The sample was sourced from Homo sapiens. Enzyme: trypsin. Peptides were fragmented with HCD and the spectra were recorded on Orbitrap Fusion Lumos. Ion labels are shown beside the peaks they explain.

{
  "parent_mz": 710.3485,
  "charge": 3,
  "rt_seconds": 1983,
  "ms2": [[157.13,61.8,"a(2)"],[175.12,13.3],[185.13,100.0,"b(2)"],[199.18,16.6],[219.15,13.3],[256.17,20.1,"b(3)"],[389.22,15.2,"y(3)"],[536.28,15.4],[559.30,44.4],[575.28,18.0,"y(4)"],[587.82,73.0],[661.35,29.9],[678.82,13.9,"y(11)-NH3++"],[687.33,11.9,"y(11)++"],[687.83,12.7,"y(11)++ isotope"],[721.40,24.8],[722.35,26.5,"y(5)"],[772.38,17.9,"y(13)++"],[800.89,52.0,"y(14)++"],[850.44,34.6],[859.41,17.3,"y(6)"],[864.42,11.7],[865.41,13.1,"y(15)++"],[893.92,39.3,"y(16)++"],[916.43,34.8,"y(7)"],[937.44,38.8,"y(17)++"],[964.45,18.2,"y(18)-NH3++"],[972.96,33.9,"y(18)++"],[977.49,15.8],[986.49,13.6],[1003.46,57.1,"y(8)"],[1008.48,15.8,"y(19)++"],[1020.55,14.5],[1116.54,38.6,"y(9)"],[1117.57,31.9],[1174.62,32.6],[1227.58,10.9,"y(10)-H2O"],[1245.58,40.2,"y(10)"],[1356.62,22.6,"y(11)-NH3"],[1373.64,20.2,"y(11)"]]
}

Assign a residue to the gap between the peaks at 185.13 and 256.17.
The interval measures 71.04 and matches alanine (A), residue mass 71.04.

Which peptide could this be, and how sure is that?
LAASGEGGLQELSGHFE(cam)NQK (strong)

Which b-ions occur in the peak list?
b2 and b3.

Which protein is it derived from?
Drebrin (DBN1, Q16643), residues 43 to 62.